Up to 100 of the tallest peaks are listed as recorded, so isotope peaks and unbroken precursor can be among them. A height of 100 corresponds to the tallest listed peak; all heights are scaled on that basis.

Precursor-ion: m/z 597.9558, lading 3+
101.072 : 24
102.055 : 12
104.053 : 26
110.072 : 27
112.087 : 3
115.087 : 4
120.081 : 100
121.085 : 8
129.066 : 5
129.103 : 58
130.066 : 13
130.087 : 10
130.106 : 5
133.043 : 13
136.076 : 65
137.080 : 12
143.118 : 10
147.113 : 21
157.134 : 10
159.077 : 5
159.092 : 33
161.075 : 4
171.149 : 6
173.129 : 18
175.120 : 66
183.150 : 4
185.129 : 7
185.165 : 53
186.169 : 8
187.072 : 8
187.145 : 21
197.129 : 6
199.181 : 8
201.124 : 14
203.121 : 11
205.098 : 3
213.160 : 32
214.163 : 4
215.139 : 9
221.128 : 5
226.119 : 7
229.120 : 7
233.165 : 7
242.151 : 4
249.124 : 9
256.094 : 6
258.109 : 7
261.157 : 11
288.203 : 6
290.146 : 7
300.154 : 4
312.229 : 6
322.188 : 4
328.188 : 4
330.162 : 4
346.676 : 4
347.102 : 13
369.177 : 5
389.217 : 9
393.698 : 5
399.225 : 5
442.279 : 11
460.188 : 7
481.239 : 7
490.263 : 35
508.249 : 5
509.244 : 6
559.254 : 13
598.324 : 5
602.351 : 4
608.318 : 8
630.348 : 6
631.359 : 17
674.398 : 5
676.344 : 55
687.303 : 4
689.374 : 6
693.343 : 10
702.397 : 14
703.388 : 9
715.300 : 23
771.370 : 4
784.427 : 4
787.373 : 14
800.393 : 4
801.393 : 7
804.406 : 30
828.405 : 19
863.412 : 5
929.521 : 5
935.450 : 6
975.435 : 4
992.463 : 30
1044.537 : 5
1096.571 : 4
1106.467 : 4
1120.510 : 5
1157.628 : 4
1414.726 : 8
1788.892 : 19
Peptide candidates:
1) IVDAC[Carbamidomethyl]LQGMQWTVDR - almost certain, 99%
Elemental formula: C76H122N22O24S2
Explained intensity: 39%
Bonds covered: 13 of 14
Order taken from the database: I1-V2
Explained peaks: 101.072 Q immonium, 104.053 M immonium, 112.087 R-NH3 immonium, 133.043 C(cam) immonium, 159.092 W immonium, 175.120 y1, 185.165 a2, 186.169 a2 M+1, 213.160 b2, 214.163 b2 M+1, 290.146 y2, 328.188 b3, 330.162 y5-NH3++, 347.102 int DAC[Carbamidomethyl], 389.217 y3, 393.698 y6-H2O++, 399.225 b4, 460.188 int DAC[Carbamidomethyl]L, 490.263 y4, 559.254 b5, 676.344 y5, 787.373 y6-NH3, 800.393 b7, 804.406 y6, 935.450 y7, 975.435 y8-NH3, 992.463 y8, 1120.510 y9

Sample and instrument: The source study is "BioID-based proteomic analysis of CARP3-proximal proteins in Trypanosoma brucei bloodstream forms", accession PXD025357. The sample was prepared from Trypanosoma brucei. Conditions of this sample: material: cells; time: bloodstream form. Enzymatic digestion was performed using trypsin. Instrument | Q Exactive. Note that fragments of known charge are reported as if singly charged.